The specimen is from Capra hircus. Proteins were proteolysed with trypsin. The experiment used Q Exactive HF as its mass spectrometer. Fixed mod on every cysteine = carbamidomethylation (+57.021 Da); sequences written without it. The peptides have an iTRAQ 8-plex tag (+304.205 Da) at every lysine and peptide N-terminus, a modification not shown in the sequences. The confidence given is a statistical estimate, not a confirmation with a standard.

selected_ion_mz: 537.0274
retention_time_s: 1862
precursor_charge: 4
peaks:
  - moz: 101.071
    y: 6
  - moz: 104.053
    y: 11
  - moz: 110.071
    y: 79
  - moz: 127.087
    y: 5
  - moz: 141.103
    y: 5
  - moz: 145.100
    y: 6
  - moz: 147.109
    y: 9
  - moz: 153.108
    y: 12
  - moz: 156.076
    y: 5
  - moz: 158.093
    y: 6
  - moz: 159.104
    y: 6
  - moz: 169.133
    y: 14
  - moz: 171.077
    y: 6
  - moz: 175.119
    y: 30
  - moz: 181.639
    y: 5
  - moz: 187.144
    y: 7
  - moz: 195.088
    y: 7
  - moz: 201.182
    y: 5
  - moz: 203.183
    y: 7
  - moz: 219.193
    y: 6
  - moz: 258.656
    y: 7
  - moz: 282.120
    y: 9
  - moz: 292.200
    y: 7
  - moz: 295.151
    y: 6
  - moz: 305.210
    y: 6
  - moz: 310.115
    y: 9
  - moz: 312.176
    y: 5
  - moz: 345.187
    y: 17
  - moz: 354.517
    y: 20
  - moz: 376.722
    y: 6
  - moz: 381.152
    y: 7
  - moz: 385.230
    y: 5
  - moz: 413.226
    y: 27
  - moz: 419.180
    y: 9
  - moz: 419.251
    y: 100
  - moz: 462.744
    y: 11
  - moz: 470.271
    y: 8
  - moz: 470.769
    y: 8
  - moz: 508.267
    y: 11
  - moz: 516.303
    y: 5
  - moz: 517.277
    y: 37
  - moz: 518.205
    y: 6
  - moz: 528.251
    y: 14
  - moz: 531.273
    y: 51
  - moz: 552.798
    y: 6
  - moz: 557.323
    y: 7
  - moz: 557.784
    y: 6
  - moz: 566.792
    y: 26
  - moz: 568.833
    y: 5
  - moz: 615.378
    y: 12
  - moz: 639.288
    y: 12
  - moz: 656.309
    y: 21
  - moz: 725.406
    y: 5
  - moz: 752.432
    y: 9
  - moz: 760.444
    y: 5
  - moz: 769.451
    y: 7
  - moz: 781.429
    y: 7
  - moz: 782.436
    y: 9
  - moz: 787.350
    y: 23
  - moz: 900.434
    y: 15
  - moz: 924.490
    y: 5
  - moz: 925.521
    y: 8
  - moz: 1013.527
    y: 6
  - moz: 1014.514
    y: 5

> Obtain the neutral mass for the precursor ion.
2144.080 Da, where the mass equals 4 times (m/z − 1.00728).

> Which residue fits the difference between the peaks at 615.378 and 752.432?
The peaks are 137.054 apart, matching histidine (H) with residue mass 137.059.

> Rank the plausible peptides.
NPVHN[Deamidated]GHALLMQDTHR
Confidence in the match: good
Not ruled out: none

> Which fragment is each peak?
{"101.071": "Q immonium", "104.053": "M immonium", "110.071": "H immonium", "158.093": "y(1)-17", "175.119": "y(1)", "195.088": "internal GH", "295.151": "y(2)-17", "305.210": "cleaved tag", "310.115": "internal HN[Deamidated]G", "312.176": "y(2)", "354.517": "b(7)(3+)", "376.722": "b(4)(2+)", "381.152": "internal N[Deamidated]GHA", "413.226": "y(3)", "419.251": "b(1)", "462.744": "b(6)(2+)", "516.303": "b(2)", "528.251": "y(4)", "531.273": "b(7)(2+)", "557.784": "b(8)-18(2+)", "566.792": "b(8)(2+)", "615.378": "b(3)", "639.288": "y(5)-17", "656.309": "y(5)", "752.432": "b(4)", "787.350": "y(6)", "900.434": "y(7)", "924.490": "b(6)", "1013.527": "y(8)"}

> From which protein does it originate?
Bifunctional 3'-phosphoadenosine 5'-phosphosulfate synthase 1 (PAPSS1, A0A452DV72), residues 422 to 437; it is shared, with other genes numbering 1.

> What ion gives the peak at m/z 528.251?
At m/z 528.251: y(4), corresponding to the last 4 residues (DTHR), charge 1+.

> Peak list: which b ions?
b1, b2, b3, b4, b6, b7 and b8.

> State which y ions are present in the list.
y1, y2, y3, y4, y5, y6, y7 and y8.